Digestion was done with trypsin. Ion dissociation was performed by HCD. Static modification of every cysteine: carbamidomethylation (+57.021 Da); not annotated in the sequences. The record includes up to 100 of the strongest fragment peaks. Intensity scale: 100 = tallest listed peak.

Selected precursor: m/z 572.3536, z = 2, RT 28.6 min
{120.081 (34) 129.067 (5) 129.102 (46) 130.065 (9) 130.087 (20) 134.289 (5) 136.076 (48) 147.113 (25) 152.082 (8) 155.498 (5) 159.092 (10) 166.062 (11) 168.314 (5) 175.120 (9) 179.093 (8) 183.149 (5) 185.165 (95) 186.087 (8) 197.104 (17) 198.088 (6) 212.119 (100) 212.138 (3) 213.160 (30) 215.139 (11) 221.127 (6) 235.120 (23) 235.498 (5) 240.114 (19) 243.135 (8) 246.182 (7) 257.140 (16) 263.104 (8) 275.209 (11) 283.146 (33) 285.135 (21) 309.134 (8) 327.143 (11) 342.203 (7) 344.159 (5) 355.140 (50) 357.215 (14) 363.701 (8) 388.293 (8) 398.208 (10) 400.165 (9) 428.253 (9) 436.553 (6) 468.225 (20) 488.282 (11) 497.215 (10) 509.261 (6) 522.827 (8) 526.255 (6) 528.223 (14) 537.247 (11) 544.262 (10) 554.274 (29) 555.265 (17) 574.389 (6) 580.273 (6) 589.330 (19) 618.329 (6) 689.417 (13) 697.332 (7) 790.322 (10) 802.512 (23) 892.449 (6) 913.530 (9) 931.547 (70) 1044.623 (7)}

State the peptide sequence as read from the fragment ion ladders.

From precursor m/z 572.3536 and charge 2+, the neutral mass comes to 1142.693 Da.

y fragments, read from the C-terminus, starting with one water and one proton (19.018):
y1 147.113: +128.095 = K
y2 275.209: +128.096 = K
y3 388.293: +113.084 = L/I
y ion 574.389: +186.096 = a gap that fits W, or S + V (order open)
y ion 689.417: +115.028 = D
y ion 802.512: +113.095 = L/I
y ion 931.547: +129.035 = E
y ion 1044.623: +113.076 = L/I
Subtract the last y ion from the whole peptide (MH+): 99.08 = V

The b ladder begins at 1.007 (a proton) and is read from the N-terminus:
b2 213.160: +212.153 = a gap that fits L/I + V (order open)
b3 342.203: +129.043 = E

That gives VLELD[186.096]LKK; these steps do not settle the rest. Mass does not tell L from I, so L stands for either.

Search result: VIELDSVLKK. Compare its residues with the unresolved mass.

186.096 = SV (calculated 186.100)
Total: 1142.691 Da calculated, 1142.693 Da from the precursor.

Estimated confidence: 99%
Ion assignments: y1 = 147.113; y2 = 275.209; y3 = 388.293; y5 = 574.389; y6 = 689.417; y7 = 802.512; y8 = 931.547; y9 = 1044.623; y9++ = 522.827; b2 = 213.160; b3 = 342.203; y1-H2O = 129.102; y1-NH3 = 130.087; y8-H2O = 913.530; a2 = 185.165